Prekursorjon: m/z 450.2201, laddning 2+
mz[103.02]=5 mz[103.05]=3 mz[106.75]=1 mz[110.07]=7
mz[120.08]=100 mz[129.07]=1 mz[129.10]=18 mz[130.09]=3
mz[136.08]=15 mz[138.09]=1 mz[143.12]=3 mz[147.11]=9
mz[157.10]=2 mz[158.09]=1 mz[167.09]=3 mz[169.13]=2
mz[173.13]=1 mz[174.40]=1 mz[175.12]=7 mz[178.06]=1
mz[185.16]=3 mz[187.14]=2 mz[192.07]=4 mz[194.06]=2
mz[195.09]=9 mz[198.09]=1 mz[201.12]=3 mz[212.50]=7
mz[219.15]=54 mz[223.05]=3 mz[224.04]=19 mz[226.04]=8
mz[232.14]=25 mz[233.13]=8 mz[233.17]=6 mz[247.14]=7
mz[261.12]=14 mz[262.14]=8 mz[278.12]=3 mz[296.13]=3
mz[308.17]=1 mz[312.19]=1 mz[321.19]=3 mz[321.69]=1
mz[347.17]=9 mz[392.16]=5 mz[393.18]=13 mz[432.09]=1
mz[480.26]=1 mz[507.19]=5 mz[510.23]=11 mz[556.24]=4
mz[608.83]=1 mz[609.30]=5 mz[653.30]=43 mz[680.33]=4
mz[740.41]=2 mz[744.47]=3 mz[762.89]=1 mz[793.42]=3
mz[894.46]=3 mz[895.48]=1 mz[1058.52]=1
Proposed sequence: FVPYMDK
Probability: 0.98
Elemental formula: C43H62N8O11S; Share of listed intensity explained: 61%; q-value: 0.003; Protein: ATP synthase gamma chain (atpG, P37810); Observed mass: 898.426 Da; Order taken from the database: F1-V2
Annotated peaks: immonium F at 120.08, a2 at 219.15, y5 at 653.30, y1-H2O at 129.10, immonium Y at 136.08, int PY at 261.12, y3 at 393.18, y1 at 147.11, int PY-CO at 233.13, y2 at 262.14, b2 at 247.14, int PYMD at 507.19, int PYM at 392.16, y4 at 556.24, y1-NH3 at 130.09

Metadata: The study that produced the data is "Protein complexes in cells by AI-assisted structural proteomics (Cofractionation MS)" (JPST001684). Sample: Bacillus subtilis subsp. subtilis str. 168. Experimental condition: strain: 168. The proteins were cleaved with trypsin. The measurements were made on Q Exactive.